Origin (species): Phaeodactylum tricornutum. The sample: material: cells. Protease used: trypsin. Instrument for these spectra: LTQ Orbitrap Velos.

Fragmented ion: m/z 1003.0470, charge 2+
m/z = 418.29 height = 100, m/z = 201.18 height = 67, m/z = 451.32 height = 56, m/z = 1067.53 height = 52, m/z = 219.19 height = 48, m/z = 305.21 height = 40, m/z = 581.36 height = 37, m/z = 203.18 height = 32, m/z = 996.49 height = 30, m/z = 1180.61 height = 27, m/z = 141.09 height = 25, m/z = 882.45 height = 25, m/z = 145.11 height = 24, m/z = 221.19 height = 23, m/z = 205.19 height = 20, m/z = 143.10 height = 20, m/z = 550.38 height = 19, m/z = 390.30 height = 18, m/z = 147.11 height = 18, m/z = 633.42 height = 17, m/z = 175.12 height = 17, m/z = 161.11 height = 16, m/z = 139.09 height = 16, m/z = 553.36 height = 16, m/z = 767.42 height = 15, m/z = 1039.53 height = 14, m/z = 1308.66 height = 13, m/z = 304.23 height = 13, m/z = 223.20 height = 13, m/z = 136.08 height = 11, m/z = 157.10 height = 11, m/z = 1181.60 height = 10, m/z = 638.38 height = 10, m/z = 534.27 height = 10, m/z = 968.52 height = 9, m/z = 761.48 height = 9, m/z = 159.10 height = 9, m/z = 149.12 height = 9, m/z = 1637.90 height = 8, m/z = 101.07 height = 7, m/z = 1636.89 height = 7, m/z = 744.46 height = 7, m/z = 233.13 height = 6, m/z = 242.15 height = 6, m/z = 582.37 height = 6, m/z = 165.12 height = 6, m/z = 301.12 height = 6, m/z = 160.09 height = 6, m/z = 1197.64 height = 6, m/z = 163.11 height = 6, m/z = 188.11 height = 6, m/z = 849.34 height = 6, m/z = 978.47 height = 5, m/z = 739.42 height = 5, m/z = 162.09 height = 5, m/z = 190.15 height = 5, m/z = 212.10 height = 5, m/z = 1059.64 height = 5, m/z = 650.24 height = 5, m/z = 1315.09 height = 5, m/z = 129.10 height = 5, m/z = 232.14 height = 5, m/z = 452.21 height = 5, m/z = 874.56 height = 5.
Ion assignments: 101.07 -> Q immonium, 136.08 -> Y immonium, 242.15 -> internal LQ, 305.21 -> tag ion, 390.30 -> a1, 418.29 -> b1, 451.32 -> y1, 550.38 -> y2, 553.36 -> a2, 581.36 -> b2, 633.42 -> y3-CH4SO, 638.38 -> b3, 739.42 -> a4, 767.42 -> b4, 874.56 -> y5-CH4SO, 882.45 -> b5, 978.47 -> b6-H2O, 996.49 -> b6, 1039.53 -> a7, 1059.64 -> y7-CH4SO, 1067.53 -> b7, 1180.61 -> b8, 1308.66 -> b9
First choice: [+304.2054]-LYGEDNALQM[+15.9949]VK[+304.2054] (0.99)
PTMs: an iTRAQ 8-plex tag on the N-terminus, oxidation on M10 and an iTRAQ 8-plex tag on K12 | Formula: C74[13C]14H145N21[15N]2O27S | Monoisotopic mass: 2004.0811 Da | Intensity explained: 50% | Taxon: Phaeodactylum tricornutum | Observed mass: 2004.079 Da | Stretches of unproven order: none